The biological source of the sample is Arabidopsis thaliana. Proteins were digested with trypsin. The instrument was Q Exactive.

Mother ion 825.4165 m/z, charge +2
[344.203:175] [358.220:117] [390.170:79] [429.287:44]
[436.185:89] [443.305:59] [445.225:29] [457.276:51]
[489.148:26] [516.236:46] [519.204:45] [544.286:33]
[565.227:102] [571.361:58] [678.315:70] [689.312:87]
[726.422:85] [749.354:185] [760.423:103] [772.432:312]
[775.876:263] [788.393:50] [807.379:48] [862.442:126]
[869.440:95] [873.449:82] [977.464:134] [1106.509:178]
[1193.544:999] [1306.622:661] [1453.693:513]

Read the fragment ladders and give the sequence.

The precursor m/z of 825.4165 at charge 2+ translates to a neutral mass of 1648.818 Da.

y ladder, starting at 19.018 for water plus a proton, read from the C-terminus:
y 436.185: +417.167 = a stretch of undetermined residues
y 565.227: +129.042 = E
y 678.315: +113.088 = L/I
y 749.354: +71.039 = A
y 862.442: +113.088 = L/I
y 977.464: +115.022 = D
y 1106.509: +129.045 = E
y 1193.544: +87.035 = S
y 1306.622: +113.078 = L/I
y 1453.693: +147.071 = F
From the final y ion to the whole peptide (MH+): 196.13 = a gap that could be P + V

b series, N-terminal residue first, counted from a proton (1.007):
b 344.203: +343.196 = a stretch of undetermined residues
b 457.276: +113.073 = L/I
b 788.393: +331.117 = a stretch of undetermined residues

The steps fix [196.13]FLSEDLALE[417.167], where a mass stands for residues that they leave open. L = Leu or Ile.

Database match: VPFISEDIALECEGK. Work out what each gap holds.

196.13: VP, 196.121 by calculation
417.167: CEGK, 417.168 by calculation
The whole peptide comes to 1648.802 Da, against 1648.818 measured.

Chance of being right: 0.90
Peak assignments:
m/z 1193.544: y11
m/z 1306.622: y12
m/z 1453.693: y13
m/z 775.876: y14^2
m/z 749.354: y7
m/z 1106.509: y10
m/z 344.203: b3
m/z 977.464: y9
m/z 862.442: y8
m/z 565.227: y5
m/z 436.185: y4
m/z 689.312: internal-PFISED
m/z 678.315: y6
m/z 457.276: b4
m/z 788.393: b7
m/z 429.287: a4